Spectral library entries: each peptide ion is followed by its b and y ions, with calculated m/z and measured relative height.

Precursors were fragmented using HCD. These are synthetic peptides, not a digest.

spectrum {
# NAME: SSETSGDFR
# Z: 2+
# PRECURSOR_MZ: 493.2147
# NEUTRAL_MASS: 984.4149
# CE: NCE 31
# Mass	Abundance	assignment
175.071	28	b2
175.119	21	y1
291.138	10	y5++
304.114	7	b3
322.187	74	y2
405.162	5	b4
437.214	7	y3
494.236	28	y4
581.268	64	y5
682.315	100	y6
811.358	45	y7
898.390	5	y8
}

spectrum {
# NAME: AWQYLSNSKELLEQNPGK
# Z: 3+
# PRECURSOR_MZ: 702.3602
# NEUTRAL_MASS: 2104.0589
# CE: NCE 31
# Mass	Abundance	assignment
147.113	10	y1
204.134	12	y2
258.124	93	b2
301.187	100	y3
386.182	34	b3
415.230	23	y4
543.289	20	y5
549.246	8	b4
578.322	4	y10++
621.838	4	y11++
662.330	4	b5
672.331	40	y6
678.859	14	y12++
722.376	45	y13++
778.918	45	y14++
785.415	40	y7
860.449	74	y15++
898.499	23	y8
924.479	50	y16++
1027.542	23	y9
1155.637	7	y10
1207.574	4	b10
1242.669	9	y11
1320.658	2	b11
1356.712	3	y12
1443.744	6	y13
1556.828	1	y14
}

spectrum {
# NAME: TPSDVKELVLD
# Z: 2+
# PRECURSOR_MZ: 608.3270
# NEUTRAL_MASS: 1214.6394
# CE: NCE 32
# Mass	Abundance	assignment
134.045	12	y1
199.108	37	b2
247.129	100	y2
401.167	21	b4
435.732	33	b8++
485.266	17	b9++
500.235	32	b5
557.803	36	y10++
628.330	9	b6
716.419	15	y6
757.373	20	b7
815.487	10	y7
870.457	65	b8
930.514	13	y8
969.525	90	b9
1017.546	31	y9
}

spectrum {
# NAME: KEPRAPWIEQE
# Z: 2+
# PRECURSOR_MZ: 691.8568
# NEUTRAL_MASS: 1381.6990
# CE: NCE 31
# Mass	Abundance	assignment
148.060	83	y1
258.145	22	b2
276.119	52	y2
405.162	11	y3
433.238	15	b7++
489.780	35	b8++
511.299	8	b4
518.246	5	y4
554.301	49	b9++
582.336	17	b5
618.330	48	b10++
679.389	5	b6
801.378	9	y6
865.468	34	b7
978.552	74	b8
1107.595	82	b9
1125.569	100	y9
1235.653	5	b10
1254.611	15	y10
}

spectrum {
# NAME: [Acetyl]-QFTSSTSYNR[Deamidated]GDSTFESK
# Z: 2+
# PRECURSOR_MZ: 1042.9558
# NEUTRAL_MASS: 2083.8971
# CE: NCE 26
# Mass	Abundance	assignment
147.113	9	y1
234.145	43	y2
318.145	65	b2
363.187	25	y3
419.193	74	b3
506.225	30	b4
510.256	39	y4
593.257	7	b5
611.304	8	y5
698.336	34	y6
813.362	7	y7
870.384	100	y8
884.387	21	y16++
926.387	11	b16++
957.921	23	y17++
1027.469	28	y9
1141.512	52	y10
1304.575	42	y11
1391.607	53	y12
1492.655	30	y13
1579.687	10	y14
1666.719	9	y15
}

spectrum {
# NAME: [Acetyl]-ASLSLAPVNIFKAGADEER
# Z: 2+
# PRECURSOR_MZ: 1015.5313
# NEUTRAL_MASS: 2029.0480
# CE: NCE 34
# Mass	Abundance	assignment
175.119	13	y1
201.087	17	b2
304.162	17	y2
314.171	47	b3
401.203	62	b4
433.204	27	y3
514.287	11	b5
548.231	4	y4
585.324	10	b6
619.268	2	y5
625.312	9	y11++
676.290	20	y6
723.373	39	y13++
747.327	27	y7
758.891	15	y14++
815.433	3	y15++
858.949	5	y16++
875.422	18	y8
1008.572	2	b10
1022.490	30	y9
1135.574	9	y10
1249.617	13	y11
1348.686	6	y12
1445.738	100	y13
1516.775	25	y14
1629.859	4	y15
1716.891	3	y16
}

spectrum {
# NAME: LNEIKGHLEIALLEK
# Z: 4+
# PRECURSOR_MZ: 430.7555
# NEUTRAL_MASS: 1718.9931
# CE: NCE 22
# Mass	Abundance	assignment
147.113	9	y1
195.123	5	y3++
228.134	5	b2
251.665	7	y4++
276.155	9	y2
343.726	4	y6++
345.526	16	b9+++
357.177	7	b3
383.221	4	b10+++
389.239	40	y3
396.722	7	b7++
455.282	7	y12+++
498.296	5	y13+++
502.324	35	y4
517.785	45	b9++
536.310	100	y14+++
561.830	4	y10++
573.361	18	y5
574.327	36	b10++
609.846	58	b11++
625.877	4	y11++
666.388	11	b12++
682.419	5	y12++
686.445	11	y6
815.487	2	y7
}

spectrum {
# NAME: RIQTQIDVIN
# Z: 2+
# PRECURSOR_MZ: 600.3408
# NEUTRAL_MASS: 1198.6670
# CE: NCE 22
# Mass	Abundance	assignment
133.061	6	y1
246.145	12	y2
370.724	2	b6++
398.251	5	b3
428.238	33	b7++
460.240	1	y4
477.772	67	b8++
499.299	2	b4
534.314	18	b9++
573.324	1	y5
627.357	11	b5
740.441	17	b6
855.468	55	b7
954.537	100	b8
1067.621	9	b9
}

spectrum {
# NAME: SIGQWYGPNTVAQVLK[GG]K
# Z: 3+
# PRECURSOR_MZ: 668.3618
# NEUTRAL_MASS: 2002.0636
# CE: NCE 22
# Mass	Abundance	assignment
147.113	5	y1
201.123	26	b2
258.145	4	b3
301.205	1	y4++
365.235	2	y5++
386.203	12	b4
389.251	7	y2
400.753	8	y6++
450.287	2	y7++
502.335	14	y3
572.283	11	b5
601.403	11	y4
606.359	8	y10++
634.870	36	y11++
716.401	43	y12++
729.462	16	y5
735.346	10	b6
792.367	3	b7
800.499	39	y6
809.441	59	y13++
873.470	7	y14++
899.567	4	y7
901.981	100	y15++
1104.511	6	b10
1203.579	3	b11
1268.732	4	y11
1274.616	2	b12
1402.675	2	b13
}

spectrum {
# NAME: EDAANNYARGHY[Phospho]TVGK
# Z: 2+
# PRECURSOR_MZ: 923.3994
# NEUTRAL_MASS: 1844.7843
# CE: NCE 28
# Mass	Abundance	assignment
204.134	19	y2
303.203	12	y3
316.114	6	b3
404.250	23	y4
647.280	6	y5
721.778	13	b12++
730.328	15	y12++
765.846	12	y13++
772.302	39	b13++
801.365	100	y14++
821.836	30	b14++
841.360	27	y7
850.347	44	b15++
858.878	14	y15++
1005.438	13	b9
1068.499	5	y9
1199.519	7	b11
1231.562	5	y10
1442.548	6	b12
}

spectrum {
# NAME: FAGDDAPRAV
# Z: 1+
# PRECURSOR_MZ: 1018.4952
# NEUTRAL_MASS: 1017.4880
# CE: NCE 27
# Mass	Abundance	assignment
442.277	17	y4
506.188	1	b5
513.314	100	y5
577.225	3	b6
628.341	57	y6
743.368	2	y7
800.390	2	y8
830.379	9	b8
871.427	1	y9
901.416	4	b9
}

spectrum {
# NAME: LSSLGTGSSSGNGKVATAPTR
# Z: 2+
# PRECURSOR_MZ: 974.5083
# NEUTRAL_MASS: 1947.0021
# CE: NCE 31
# Mass	Abundance	assignment
175.119	20	y1
288.155	26	b3
373.219	82	y3
444.257	42	y4
545.304	45	y5
559.309	16	b6
616.341	75	y6
695.358	44	y15++
715.410	58	y7
745.882	32	y16++
774.392	97	y17++
830.934	54	y18++
874.450	92	y19++
900.526	43	y9
917.966	50	y20++
1071.591	45	y11
1158.623	61	y12
1245.655	77	y13
1332.687	87	y14
1389.708	100	y15
1490.756	34	y16
1547.777	92	y17
1575.797	17	b18
}

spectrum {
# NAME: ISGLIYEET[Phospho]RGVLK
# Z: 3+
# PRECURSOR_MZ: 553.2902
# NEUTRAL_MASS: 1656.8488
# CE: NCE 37
# Mass	Abundance	assignment
147.113	64	y1
201.123	42	b2
258.145	100	b3
260.197	39	y2
359.265	8	y3
371.229	18	b4
572.388	13	y5
587.779	13	y9++
1174.550	18	y9
}

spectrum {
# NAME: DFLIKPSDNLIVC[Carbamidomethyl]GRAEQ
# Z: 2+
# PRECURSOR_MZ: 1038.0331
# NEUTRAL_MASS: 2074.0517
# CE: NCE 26
# Mass	Abundance	assignment
147.076	5	y1
263.103	26	b2
376.187	100	b3
489.271	28	b4
560.279	4	y5
714.419	2	b6
720.309	8	y6
729.854	4	y13++
793.901	42	y14++
819.378	9	y7
850.443	14	y15++
864.959	2	b15++
906.985	8	y16++
916.477	9	b8
932.462	4	y8
964.999	11	b17++
980.520	20	y17++
1030.520	2	b9
1045.546	2	y9
1143.604	2	b10
1159.589	9	y10
1256.688	2	b11
1274.616	1	y11
1355.757	2	b12
1361.648	2	y12
1458.701	34	y13
1586.796	2	y14
}